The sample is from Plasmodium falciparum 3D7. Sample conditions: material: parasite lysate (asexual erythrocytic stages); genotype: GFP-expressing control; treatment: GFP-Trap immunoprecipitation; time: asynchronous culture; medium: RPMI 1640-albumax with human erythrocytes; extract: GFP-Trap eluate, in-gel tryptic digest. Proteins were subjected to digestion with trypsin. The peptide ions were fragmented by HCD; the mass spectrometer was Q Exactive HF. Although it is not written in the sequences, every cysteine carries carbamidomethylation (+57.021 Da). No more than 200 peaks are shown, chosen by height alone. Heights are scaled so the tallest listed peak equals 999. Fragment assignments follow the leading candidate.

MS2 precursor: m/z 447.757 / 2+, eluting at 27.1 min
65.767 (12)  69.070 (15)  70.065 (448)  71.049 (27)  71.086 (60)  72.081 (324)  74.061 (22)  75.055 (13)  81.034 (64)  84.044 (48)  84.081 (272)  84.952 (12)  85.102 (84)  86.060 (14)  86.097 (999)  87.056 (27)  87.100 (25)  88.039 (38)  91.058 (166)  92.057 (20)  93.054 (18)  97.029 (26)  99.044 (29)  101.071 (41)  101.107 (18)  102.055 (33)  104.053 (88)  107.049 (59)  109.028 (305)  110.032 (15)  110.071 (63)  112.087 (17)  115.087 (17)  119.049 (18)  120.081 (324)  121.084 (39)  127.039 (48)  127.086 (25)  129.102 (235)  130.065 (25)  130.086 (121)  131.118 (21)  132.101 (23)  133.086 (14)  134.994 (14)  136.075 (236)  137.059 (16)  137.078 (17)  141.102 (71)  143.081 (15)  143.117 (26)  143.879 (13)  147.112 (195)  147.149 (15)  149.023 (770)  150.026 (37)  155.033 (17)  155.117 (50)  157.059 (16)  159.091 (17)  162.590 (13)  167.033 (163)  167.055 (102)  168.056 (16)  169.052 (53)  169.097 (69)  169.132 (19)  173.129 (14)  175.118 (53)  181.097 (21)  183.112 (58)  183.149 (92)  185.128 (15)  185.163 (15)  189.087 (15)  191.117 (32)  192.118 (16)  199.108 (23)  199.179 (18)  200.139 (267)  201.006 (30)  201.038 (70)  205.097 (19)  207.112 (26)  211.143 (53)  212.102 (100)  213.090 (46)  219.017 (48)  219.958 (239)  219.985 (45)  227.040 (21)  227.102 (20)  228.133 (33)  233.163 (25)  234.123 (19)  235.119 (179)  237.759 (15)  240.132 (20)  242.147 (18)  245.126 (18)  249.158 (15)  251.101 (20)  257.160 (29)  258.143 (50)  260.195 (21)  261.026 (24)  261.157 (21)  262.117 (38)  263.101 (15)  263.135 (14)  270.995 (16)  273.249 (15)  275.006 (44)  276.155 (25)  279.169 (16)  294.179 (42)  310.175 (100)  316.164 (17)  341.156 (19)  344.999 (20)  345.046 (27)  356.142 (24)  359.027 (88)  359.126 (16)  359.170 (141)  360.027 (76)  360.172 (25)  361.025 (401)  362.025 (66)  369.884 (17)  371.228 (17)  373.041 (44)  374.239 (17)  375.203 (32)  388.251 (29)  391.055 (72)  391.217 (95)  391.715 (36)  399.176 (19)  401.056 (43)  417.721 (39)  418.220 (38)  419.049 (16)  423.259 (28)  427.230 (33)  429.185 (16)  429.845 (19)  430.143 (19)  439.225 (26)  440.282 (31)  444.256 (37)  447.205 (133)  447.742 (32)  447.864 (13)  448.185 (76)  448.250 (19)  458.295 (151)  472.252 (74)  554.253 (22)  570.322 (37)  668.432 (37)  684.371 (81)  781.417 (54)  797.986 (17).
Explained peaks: 147.11 y1, 310.18 y2, 423.26 y3, 570.32 y4, 684.37 y5, 781.42 y6, 391.22 y6^2, 211.14 b2, 472.25 b4, 129.10 y1-H2O, 130.09 y1-NH3, 183.15 a2, 444.26 a4, 359.17 internal PNF, 375.20 internal NFI, 70.07 imm. P, 84.08 imm. K-NH3, 86.10 imm. L/I, 87.06 imm. N, 101.11 imm. K, 120.08 imm. F, 136.08 imm. Y, 87.10 imm. L/I M+1, 121.08 imm. F M+1, 137.08 imm. Y M+1, 360.17 internal PNF M+1, 391.72 y6^2 M+1
Top candidate: LPNFIYK (99%)
Calculated monoisotopic mass: 893.5011 Da | Taxon: Plasmodium falciparum | Observed mass: 893.499 Da | Order not shown by the fragments: none